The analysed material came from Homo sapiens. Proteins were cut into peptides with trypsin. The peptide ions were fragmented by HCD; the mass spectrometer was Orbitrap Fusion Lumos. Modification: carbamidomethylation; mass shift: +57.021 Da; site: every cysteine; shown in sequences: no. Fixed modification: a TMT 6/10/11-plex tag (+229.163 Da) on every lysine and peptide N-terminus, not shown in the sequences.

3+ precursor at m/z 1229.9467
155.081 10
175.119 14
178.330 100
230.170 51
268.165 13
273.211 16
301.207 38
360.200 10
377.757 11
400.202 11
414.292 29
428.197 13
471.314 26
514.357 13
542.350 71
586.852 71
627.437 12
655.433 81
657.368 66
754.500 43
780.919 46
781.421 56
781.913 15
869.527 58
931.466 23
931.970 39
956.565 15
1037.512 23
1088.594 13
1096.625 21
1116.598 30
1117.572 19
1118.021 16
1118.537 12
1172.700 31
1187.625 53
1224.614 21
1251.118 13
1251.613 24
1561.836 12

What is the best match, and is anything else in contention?
ALGALVDSCAPGLCPDWDSWDASKPVTNAR
Estimated confidence: very high

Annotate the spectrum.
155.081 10 int PG
175.119 14 y1
178.330 100 ?
230.170 51 tag ion
268.165 13 int PGL
273.211 16 a1
301.207 38 b1
360.200 10 y3
377.757 11 ?
400.202 11 ?
414.292 29 b2
428.197 13 int PGLC
471.314 26 b3
514.357 13 a4
542.350 71 b4
586.852 71 y9²⁺
627.437 12 a5
655.433 81 b5
657.368 66 y6
754.500 43 b6
780.919 46 y12²⁺
781.421 56 y12²⁺ isotope
781.913 15 ?
869.527 58 b7
931.466 23 y14²⁺
931.970 39 y14²⁺ isotope
956.565 15 b8
1037.512 23 y16²⁺
1088.594 13 a9
1096.625 21 ?
1116.598 30 b9
1117.572 19 ?
1118.021 16 ?
1118.537 12 ?
1172.700 31 y9
1187.625 53 b10
1224.614 21 ?
1251.118 13 y20²⁺
1251.613 24 y20²⁺ isotope
1561.836 12 ?

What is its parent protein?
Filamin-A (FLNA, P21333), residues 197 to 226.

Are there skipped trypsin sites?
Zero.

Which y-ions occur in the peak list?
y1, y3, y6, y9, y12, y14, y16 and y20.